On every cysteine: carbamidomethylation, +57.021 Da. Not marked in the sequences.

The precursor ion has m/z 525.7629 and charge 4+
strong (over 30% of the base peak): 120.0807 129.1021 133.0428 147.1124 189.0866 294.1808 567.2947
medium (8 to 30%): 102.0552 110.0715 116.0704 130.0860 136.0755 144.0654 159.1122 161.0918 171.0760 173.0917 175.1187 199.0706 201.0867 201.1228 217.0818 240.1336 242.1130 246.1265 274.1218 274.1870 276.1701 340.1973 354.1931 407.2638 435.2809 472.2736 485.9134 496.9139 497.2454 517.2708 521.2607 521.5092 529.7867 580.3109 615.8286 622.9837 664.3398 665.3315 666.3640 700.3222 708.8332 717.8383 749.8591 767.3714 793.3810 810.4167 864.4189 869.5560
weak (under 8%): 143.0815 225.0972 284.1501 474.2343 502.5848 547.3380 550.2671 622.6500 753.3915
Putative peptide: DTEKKDQSKTEGSVCLFK
Posterior probability: 99%
Mods: only the fixed ones; Monoisotopic mass: 2099.0205 Da; Precursor mass error: +1.0 ppm; Matched intensity: 54%; Source protein: A-kinase anchor protein 4 (AKAP4, Q5JQC9); Residues: 84-101; Organism: Homo sapiens; Neutral mass: 2099.022 Da; Order not shown by the fragments: D1-T2, E3-K5, D6-E11
Annotated peaks: 102.0552 Imm-E, 120.0807 Imm-F, 129.1021 y1-H2O, 130.0860 y1-NH3, 133.0428 Imm-C(cam), 147.1124 y1, 189.0866 a2, 199.0706 b2-H2O, 217.0818 b2, 246.1265 int(CL-CO), 274.1218 int(CL), 276.1701 y2-H2O, 284.1501 y4 2+, 294.1808 y2, 407.2638 y3, 521.2607 prec-H2O 4+, 521.5092 prec-NH3 4+, 550.2671 y4-NH3, 567.2947 y4, 666.3640 y5, 708.8332 b13-H2O 2+, 717.8383 b13 2+, 749.8591 y13 2+, 753.3915 y6, 767.3714 b14 2+, 810.4167 y7

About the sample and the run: Species sampled: Homo sapiens. Sample conditions: material: ejaculated spermatozoa. The digesting enzyme was trypsin. Fragmentation method: HCD.